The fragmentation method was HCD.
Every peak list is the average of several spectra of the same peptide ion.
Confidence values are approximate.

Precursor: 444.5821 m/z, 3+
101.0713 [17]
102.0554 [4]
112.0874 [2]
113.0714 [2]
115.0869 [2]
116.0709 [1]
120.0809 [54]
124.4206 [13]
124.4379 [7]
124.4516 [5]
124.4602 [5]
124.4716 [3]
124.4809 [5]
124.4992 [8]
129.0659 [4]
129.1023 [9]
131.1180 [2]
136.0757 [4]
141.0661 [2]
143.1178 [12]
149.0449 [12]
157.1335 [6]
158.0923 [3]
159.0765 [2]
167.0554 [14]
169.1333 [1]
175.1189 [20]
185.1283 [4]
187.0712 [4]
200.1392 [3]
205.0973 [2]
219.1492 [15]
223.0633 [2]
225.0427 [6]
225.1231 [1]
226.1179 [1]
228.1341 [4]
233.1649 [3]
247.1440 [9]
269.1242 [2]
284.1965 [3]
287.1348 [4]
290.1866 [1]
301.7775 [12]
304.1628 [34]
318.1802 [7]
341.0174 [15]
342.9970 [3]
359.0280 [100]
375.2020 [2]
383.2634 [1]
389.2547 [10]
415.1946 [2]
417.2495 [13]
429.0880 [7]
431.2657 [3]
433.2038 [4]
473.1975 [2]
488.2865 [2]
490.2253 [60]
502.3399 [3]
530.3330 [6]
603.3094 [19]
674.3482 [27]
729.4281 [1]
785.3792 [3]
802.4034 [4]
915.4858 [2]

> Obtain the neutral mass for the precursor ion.
With 1.00728 as the proton mass, (m/z − 1.00728) × 3 = 1330.724 Da.

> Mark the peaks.
y1	175.1189
y3	433.2038
y4	490.2253
y5	603.3094
y6	674.3482
y7	802.4034
y8	915.4858
b2	247.1440
b3	304.1628
b4	417.2495
b5	530.3330
b7	729.4281
y1-NH3	158.0923
y2-NH3	287.1348
y3-H2O	415.1946
y4-NH3	473.1975
y7-NH3	785.3792
a2	219.1492
a4	389.2547
a5	502.3399
int AL-CO	157.1335
int GE-CO	159.0765
int AL	185.1283
int GE	187.0712
int FG	205.0973
int GIL	284.1965
int FGI	318.1802
int FGIL	431.2657
Q immonium	101.0713
E immonium	102.0554
R-NH3 immonium	112.0874
F immonium	120.0809

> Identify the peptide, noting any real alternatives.
VFGILQALGEER (0.99)

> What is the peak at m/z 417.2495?
m/z 417.2495 = b4; the first 4 residues (VFGI), charge 1+.

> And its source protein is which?
HTH-type transcriptional regulator KdgR (kdgR, P76268), residues 19 to 30.